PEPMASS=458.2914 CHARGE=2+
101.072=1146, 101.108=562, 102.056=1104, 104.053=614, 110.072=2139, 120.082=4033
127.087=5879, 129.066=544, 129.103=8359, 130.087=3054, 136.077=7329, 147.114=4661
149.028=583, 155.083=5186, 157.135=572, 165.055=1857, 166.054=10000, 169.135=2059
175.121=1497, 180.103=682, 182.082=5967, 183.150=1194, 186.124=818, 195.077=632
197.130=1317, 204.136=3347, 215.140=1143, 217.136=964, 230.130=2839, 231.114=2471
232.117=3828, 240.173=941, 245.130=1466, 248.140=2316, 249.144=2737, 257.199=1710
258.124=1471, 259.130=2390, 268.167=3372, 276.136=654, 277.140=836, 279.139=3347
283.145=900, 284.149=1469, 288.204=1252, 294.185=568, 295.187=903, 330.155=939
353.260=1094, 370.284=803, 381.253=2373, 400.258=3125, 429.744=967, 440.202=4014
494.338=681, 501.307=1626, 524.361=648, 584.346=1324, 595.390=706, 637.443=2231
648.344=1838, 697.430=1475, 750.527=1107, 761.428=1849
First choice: KKPVALLM(+15.99)
Chance of being right: 0.98
Runners-up: n/a
Calculated monoisotopic mass: 914.5623 Da
Share of listed intensity explained: 17%
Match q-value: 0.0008
Source protein: Egg-specific protein (693022, Q17219)
Protein's organism: Bombyx mori
Neutral mass: 914.568 Da
Termini: one end was not made by the enzyme
Peak identities:
101.072=1146 unassigned, 101.108=562 a1, 102.056=1104 y1-CH4SO, 104.053=614 immonium M, 110.072=2139 unassigned, 120.082=4033 unassigned
127.087=5879 unassigned, 129.066=544 unassigned, 129.103=8359 unassigned, 130.087=3054 unassigned, 136.077=7329 unassigned, 147.114=4661 unassigned
149.028=583 unassigned, 155.083=5186 unassigned, 157.135=572 unassigned, 165.055=1857 unassigned, 166.054=10000 y1, 169.135=2059 unassigned
175.121=1497 unassigned, 180.103=682 unassigned, 182.082=5967 unassigned, 183.150=1194 unassigned, 186.124=818 unassigned, 195.077=632 unassigned
197.130=1317 unassigned, 204.136=3347 unassigned, 215.140=1143 y2-CH4SO, 217.136=964 unassigned, 230.130=2839 unassigned, 231.114=2471 unassigned
232.117=3828 unassigned, 240.173=941 b2-NH3, 245.130=1466 unassigned, 248.140=2316 unassigned, 249.144=2737 unassigned, 257.199=1710 b2
258.124=1471 unassigned, 259.130=2390 unassigned, 268.167=3372 unassigned, 276.136=654 unassigned, 277.140=836 unassigned, 279.139=3347 y2
283.145=900 unassigned, 284.149=1469 unassigned, 288.204=1252 unassigned, 294.185=568 unassigned, 295.187=903 unassigned, 330.155=939 unassigned
353.260=1094 unassigned, 370.284=803 unassigned, 381.253=2373 unassigned, 400.258=3125 unassigned, 429.744=967 unassigned, 440.202=4014 unassigned
494.338=681 unassigned, 501.307=1626 unassigned, 524.361=648 b5, 584.346=1324 unassigned, 595.390=706 unassigned, 637.443=2231 b6
648.344=1838 unassigned, 697.430=1475 unassigned, 750.527=1107 b7, 761.428=1849 unassigned

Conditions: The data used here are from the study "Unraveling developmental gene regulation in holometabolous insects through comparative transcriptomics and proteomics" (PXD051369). Material from Bombyx mori was analysed. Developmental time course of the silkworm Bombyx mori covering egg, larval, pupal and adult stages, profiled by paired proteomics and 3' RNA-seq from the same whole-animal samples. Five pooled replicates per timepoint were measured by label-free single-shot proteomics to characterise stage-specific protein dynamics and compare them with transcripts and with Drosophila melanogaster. The proteins underwent trypsin digestion. Instrument: Orbitrap Exploris 480, HCD.